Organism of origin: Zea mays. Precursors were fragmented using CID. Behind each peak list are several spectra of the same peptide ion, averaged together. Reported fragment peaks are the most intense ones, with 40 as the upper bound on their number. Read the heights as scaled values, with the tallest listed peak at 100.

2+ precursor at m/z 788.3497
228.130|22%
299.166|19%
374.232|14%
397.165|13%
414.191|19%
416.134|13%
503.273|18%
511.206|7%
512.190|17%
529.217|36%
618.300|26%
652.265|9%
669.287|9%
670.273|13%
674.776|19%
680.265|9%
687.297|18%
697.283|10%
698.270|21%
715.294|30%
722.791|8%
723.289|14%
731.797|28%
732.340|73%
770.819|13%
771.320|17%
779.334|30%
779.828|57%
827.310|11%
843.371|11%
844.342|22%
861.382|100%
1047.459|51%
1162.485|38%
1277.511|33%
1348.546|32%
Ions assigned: 374.232: y3 +NLK | 503.273: y4 +E | 618.300: y5 +D | 732.340: y6 +N | 861.382: y7 +E | 1047.459: y8 +W | 1162.485: y9 +D | 1277.511: y10 +D | 1348.546: y11 +A | 674.776: y11 2+ | 731.797: y12 2+ +N | 228.130: b2 +LN | 299.166: b3 +A | 414.191: b4 +D | 529.217: b5 +D | 715.294: b6 +W | 844.342: b7 +E | 843.371: y7-H2O | 722.791: y12-H2O 2+ | 723.289: y12-NH3 2+ | 397.165: b4-NH3 | 511.206: b5-H2O | 512.190: b5-NH3 | 697.283: b6-H2O | 698.270: b6-NH3 | 827.310: b7-NH3 | 687.297: a6 | 779.334: precursor-H2O 2+ | 779.828: precursor-NH3 2+ | 416.134: int NADD
Putative IDs:
  LNADDWENDENLK (prob. 99%)
Modified residues: none; Elemental formula: C66H98N18O27; Stretches of unproven order: N11-K13